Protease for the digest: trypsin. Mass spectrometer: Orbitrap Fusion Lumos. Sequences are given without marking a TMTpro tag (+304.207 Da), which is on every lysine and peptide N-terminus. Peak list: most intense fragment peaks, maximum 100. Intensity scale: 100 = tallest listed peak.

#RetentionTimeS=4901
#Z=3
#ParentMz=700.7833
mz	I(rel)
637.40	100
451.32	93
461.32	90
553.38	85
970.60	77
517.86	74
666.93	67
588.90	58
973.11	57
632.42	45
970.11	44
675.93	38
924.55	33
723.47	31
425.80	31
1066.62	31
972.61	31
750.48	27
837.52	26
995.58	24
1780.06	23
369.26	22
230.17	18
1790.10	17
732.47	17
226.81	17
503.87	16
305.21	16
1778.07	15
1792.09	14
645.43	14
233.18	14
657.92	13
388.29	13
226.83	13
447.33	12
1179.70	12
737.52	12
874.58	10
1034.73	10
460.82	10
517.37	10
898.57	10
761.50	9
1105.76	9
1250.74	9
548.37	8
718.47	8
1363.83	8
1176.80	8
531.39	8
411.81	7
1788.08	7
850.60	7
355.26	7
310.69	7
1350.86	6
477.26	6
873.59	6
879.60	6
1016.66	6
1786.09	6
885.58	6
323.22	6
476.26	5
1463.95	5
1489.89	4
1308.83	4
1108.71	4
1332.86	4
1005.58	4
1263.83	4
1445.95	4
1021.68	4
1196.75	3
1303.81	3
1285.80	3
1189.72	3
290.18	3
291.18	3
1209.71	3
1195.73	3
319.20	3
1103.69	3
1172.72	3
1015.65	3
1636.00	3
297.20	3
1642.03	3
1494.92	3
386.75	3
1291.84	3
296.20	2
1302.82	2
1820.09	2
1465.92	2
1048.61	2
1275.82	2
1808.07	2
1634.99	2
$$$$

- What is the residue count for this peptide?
  Residue count: 11.

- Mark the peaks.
  451.32 [y1] | 637.40 [y2] | 319.20 [y2++] | 750.48 [y3] | 837.52 [y4] | 924.55 [y5] | 995.58 [y6] | 1066.62 [y7] | 1179.70 [y8] | 1250.74 [y9] | 1363.83 [y10] | 737.52 [b1] | 369.26 [b1++] | 850.60 [b2] | 425.80 [b2++] | 461.32 [b3++] | 1034.73 [b4] | 517.86 [b4++] | 1105.76 [b5] | 553.38 [b5++] | 1176.80 [b6] | 588.90 [b6++] | 1263.83 [b7] | 632.42 [b7++] | 1350.86 [b8] | 675.93 [b8++] | 1463.95 [b9] | 732.47 [b9++] | 310.69 [y2-NH3++] | 1048.61 [y7-H2O] | 1332.86 [b8-H2O] | 666.93 [b8-H2O++] | 723.47 [b9-H2O++] | 305.21 [cleaved tag]

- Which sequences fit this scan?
  KLAIAASSLWK
P(correct): 99%
Competing matches: none

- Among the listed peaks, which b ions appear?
  b1, b2, b3, b4, b5, b6, b7, b8 and b9.

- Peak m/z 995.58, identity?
  The peak at m/z 995.58 comes from y6, that is, the last 6 residues (ASSLWK), charge 1+.

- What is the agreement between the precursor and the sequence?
  Compared with the calculated m/z (700.7836), the error amounts to -0.4 ppm.

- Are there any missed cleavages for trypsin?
  Total missed: 1 (after K1).